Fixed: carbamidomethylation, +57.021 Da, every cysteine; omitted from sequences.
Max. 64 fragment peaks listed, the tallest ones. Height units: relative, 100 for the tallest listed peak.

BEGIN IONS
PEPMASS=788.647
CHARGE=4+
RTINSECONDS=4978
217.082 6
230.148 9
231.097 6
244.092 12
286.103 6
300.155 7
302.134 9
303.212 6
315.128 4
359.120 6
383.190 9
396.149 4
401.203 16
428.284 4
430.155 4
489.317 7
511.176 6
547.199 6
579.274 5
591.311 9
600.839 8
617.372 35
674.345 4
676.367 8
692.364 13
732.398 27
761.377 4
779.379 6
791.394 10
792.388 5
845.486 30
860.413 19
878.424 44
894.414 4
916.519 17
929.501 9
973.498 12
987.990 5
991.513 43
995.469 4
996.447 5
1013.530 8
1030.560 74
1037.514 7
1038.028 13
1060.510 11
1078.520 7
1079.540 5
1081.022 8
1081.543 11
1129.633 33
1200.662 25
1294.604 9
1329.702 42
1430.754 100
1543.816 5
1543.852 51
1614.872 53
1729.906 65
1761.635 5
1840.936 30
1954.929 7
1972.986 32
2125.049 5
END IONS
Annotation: 303.212 y2, 489.317 y4, 617.372 y5, 732.398 y6, 845.486 y7, 916.519 y8, 1030.560 y9, 1129.633 y10, 1200.662 y11, 600.839 y11^2+, 1329.702 y12, 1430.754 y13, 1543.852 y14, 1614.872 y15, 1729.906 y16, 929.501 y17^2+, 1972.986 y18, 1037.514 y19^2+, 1081.022 y20^2+, 300.155 b3, 401.203 b4, 676.367 b6, 791.394 b7, 878.424 b8, 991.513 b9, 1078.520 b10, 1294.604 b12, 1013.530 y9-17, 1840.936 y17-17, 383.190 b4-18, 860.413 b8-18, 973.498 b9-18, 217.082 internal TD, 230.148 internal TK, 231.097 internal TE, 244.092 internal DQ, 302.134 internal TEA, 315.128 internal QDA, 359.120 internal DQD, 430.155 internal DQDA
Call: ADITKFDSLSTDQDALTEAVNALDQSVRK 99%
Molecular formula: C133H219N37O51; Monoisotopic mass: 3150.5681 Da; Explained intensity: 86%; Cleavages seen: 23 of 28; Residues whose order the peaks leave open: A1-I3, K5-F6, S26-V27, R28-K29

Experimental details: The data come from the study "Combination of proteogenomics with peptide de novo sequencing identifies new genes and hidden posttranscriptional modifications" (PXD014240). Sampled organism(s): Sordaria macrospora. Experimental condition: strain: R19027 (wild type); genotype: wild type; genome: PRJNA391581; material: mycelium; time: 7 days; medium: BMM liquid medium; method: trypsin digestion, pH 8. Peptides were generated by digestion with trypsin.